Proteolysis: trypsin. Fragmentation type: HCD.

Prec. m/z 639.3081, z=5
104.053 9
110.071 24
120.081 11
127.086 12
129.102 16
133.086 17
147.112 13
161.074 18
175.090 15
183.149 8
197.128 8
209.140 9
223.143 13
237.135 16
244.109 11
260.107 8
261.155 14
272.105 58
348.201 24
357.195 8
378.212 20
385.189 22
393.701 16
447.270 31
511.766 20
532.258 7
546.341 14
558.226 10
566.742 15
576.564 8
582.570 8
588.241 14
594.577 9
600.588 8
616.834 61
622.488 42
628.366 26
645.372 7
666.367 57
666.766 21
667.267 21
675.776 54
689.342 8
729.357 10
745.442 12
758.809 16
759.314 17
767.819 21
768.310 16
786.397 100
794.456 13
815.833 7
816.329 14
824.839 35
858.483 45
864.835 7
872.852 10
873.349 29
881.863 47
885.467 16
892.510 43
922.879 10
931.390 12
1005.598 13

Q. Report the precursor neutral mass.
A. That works out to 3191.504 Da: (m/z − 1.00728) × 5.

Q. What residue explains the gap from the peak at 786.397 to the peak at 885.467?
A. The residue matching the gap of 99.070 is valine (V), residue mass 99.068.

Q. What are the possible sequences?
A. QMSDRRENDMSPSNNVVPIHVPPTTENK 0.99

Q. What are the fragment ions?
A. [(147.112, "y1"), (261.155, "y2"), (689.342, "y6"), (786.397, "y7"), (393.701, "y7^2"), (885.467, "y8"), (511.766, "y9^2"), (616.834, "y11^2"), (666.367, "y12^2"), (260.107, "b2"), (566.742, "b9^2"), (675.776, "b11^2"), (767.819, "b13^2"), (824.839, "b14^2"), (881.863, "b15^2"), (588.241, "b15^3"), (931.390, "b16^2"), (129.102, "y1-H2O"), (385.189, "y7-NH3^2"), (558.226, "b9-NH3^2"), (666.766, "b11-H2O^2"), (667.267, "b11-NH3^2"), (758.809, "b13-H2O^2"), (815.833, "b14-H2O^2"), (816.329, "b14-NH3^2"), (872.852, "b15-H2O^2"), (873.349, "b15-NH3^2"), (922.879, "b16-NH3^2"), (197.128, "VP internal"), (209.140, "HV-CO internal"), (237.135, "HV internal"), (348.201, "PIH internal"), (447.270, "VPIH internal"), (104.053, "Imm-M"), (110.071, "Imm-H"), (759.314, "b13-H2O^2 13C")]

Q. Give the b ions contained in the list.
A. b2, b9, b11, b13, b14, b15 and b16.

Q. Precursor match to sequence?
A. The computed m/z is 639.3090; the error is therefore -1.5 ppm.

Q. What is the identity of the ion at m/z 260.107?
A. The peak at m/z 260.107 comes from b2, that is, the first 2 residues (QM), charge 1+.